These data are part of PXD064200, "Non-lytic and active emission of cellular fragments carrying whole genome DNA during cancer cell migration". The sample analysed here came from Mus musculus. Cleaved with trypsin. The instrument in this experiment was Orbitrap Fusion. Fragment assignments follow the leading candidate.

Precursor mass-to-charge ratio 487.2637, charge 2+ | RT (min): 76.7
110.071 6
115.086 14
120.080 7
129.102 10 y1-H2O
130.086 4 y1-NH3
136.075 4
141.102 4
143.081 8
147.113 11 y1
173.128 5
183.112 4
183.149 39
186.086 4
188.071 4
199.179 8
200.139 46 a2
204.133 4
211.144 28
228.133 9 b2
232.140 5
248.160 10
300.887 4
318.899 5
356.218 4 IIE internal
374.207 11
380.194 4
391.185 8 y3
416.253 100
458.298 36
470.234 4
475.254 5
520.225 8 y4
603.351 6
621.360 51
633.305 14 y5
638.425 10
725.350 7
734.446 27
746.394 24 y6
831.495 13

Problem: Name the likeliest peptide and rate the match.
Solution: NLIIEDEK
Estimated confidence: firm, 98%

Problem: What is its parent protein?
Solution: Zinc finger and BTB domain-containing protein 48 (Zbtb48, Q1H9T6), residues 608 to 615.

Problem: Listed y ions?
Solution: y1, y3, y4, y5 and y6.

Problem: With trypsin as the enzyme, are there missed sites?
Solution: There are none.